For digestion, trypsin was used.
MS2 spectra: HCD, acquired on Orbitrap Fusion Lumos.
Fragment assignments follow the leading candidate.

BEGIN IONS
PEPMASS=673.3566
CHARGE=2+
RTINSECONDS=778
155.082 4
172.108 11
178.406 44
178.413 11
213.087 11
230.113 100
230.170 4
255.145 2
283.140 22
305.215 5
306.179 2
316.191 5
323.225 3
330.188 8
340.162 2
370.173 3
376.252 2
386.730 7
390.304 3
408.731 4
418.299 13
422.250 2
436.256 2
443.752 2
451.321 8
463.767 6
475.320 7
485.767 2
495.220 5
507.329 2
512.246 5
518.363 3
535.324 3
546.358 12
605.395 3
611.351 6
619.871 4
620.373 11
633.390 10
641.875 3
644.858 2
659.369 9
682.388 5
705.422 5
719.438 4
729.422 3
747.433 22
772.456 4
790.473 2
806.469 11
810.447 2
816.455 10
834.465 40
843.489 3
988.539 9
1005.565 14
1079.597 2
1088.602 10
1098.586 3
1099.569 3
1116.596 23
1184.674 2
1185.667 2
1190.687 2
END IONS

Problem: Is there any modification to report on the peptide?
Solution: Yes. To be listed: a TMTpro tag on the N-terminus.

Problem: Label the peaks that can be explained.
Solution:
230.113 y2
512.246 y5
418.299 b1
475.320 b2
546.358 b3
633.390 b4
747.433 b5
834.465 b6
988.539 b8
1116.596 b9
213.087 y2-NH3
340.162 y3-H2O
495.220 y5-NH3
729.422 b5-H2O
816.455 b6-H2O
1098.586 b9-H2O
1099.569 b9-NH3
390.304 a1
518.363 a3
605.395 a4
719.438 a5
806.469 a6
1088.602 a9
155.082 PG internal
283.140 PGQ internal
370.173 SPGQ internal
305.215 whole tag

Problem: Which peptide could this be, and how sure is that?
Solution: [TMTpro]-LGASNSPGQPN
Probability: 0.99

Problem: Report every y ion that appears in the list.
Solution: y2 and y5.

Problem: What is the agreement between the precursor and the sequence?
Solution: The calculated m/z comes out at 673.3552, for an error of +2.1 ppm.

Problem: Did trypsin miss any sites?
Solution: No, none.

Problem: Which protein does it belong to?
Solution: RNA-binding protein 25 (RBM25, P49756), residues 672 to 682.